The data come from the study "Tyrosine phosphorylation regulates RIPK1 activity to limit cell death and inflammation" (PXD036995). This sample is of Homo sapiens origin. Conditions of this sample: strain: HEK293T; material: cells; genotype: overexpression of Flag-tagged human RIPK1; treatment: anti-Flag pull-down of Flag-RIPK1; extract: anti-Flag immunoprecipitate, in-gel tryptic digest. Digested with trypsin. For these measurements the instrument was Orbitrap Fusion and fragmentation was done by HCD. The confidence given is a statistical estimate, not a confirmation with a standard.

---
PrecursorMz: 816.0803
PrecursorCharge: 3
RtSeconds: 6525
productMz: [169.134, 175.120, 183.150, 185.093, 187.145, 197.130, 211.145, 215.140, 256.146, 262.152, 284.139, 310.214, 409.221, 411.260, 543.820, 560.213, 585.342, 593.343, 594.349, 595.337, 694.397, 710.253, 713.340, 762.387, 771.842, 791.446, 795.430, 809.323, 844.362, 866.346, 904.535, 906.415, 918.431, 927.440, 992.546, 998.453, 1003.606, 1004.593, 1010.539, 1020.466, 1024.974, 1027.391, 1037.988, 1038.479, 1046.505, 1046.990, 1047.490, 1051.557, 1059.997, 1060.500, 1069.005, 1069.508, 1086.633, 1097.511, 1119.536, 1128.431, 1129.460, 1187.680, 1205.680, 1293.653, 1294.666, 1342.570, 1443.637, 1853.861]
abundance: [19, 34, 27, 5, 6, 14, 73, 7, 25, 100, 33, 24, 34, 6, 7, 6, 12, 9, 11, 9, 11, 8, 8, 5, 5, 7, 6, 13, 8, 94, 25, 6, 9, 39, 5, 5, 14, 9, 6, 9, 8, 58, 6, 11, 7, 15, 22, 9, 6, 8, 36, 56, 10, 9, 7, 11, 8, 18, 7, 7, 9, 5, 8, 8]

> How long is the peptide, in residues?
21 residues in total.

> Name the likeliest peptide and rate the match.
LPVPWPTLVTTFSYGVQC[+47.9847]FSR [0.90]

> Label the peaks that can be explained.
175.120 -> y1; 262.152 -> y2; 409.221 -> y3; 560.213 -> y4; 844.362 -> y7; 1342.570 -> y11; 1443.637 -> y12; 771.842 -> y13^2; 1853.861 -> y16; 927.440 -> y16^2; 1020.466 -> y17^2; 1069.005 -> y18^2; 211.145 -> b2; 310.214 -> b3; 593.343 -> b5; 791.446 -> b7; 904.535 -> b8; 1003.606 -> b9; 1205.680 -> b11; 918.431 -> y16-H2O^2; 1059.997 -> y18-H2O^2; 1060.500 -> y18-NH3^2; 1086.633 -> b10-H2O; 1187.680 -> b11-H2O; 183.150 -> a2; 169.134 -> int PV-CO; 187.145 -> int TL-CO; 197.130 -> int PV; 215.140 -> int TL; 256.146 -> int PW-CO; 284.139 -> int PW; 411.260 -> int PTLV; 694.397 -> int PWPTLV; 1069.508 -> y18^2 iso1

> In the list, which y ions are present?
y1, y2, y3, y4, y7, y11, y12, y13, y16, y17 and y18.

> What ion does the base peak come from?
The ion observed at m/z 262.152 is y2. It represents the last 2 residues (SR), charge 1+.

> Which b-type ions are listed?
b2, b3, b5, b7, b8, b9 and b11.

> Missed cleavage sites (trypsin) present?
Zero.